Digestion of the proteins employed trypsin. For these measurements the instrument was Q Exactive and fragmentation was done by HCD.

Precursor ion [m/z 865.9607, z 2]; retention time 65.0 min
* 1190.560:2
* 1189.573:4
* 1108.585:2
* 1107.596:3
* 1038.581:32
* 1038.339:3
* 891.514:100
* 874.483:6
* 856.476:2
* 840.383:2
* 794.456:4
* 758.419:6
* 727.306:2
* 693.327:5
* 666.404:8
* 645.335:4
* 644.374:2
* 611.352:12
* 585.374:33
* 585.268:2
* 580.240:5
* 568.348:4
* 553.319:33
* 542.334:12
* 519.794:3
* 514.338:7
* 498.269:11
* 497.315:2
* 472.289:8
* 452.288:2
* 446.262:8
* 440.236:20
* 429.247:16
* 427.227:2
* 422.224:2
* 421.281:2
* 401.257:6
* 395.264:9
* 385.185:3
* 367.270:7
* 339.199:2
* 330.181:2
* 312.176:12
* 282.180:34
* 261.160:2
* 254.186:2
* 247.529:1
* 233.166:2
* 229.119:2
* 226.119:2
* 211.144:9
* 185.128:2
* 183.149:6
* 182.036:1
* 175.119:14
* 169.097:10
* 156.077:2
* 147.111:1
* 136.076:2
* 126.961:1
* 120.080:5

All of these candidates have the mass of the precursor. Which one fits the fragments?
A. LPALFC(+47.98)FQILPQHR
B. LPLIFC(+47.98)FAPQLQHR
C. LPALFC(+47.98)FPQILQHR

C
Tally of matched b and y ions: 14 for A, 5 for B and 16 for C.

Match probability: 0.90
Peak identities:
120.080,Imm-F
169.097,internal PA
175.119,y1
183.149,a2
185.128,internal AL
211.144,b2
226.119,internal PQ
233.166,internal LF-CO
254.186,a3
261.160,internal LF
282.180,b3
312.176,y2
339.199,internal PQI
367.270,a4
395.264,b4
422.224,y3-H2O
429.247,internal PALF
440.236,y3
446.262,y7^2
452.288,internal PQIL
514.338,a5
519.794,y8^2
542.334,b5
553.319,y4
580.240,internal PALFC(+47.98)
666.404,y5
693.327,b6
727.306,internal PALFC(+47.98)F
794.456,y6
874.483,y7-NH3
891.514,y7
1038.581,y8
1189.573,y9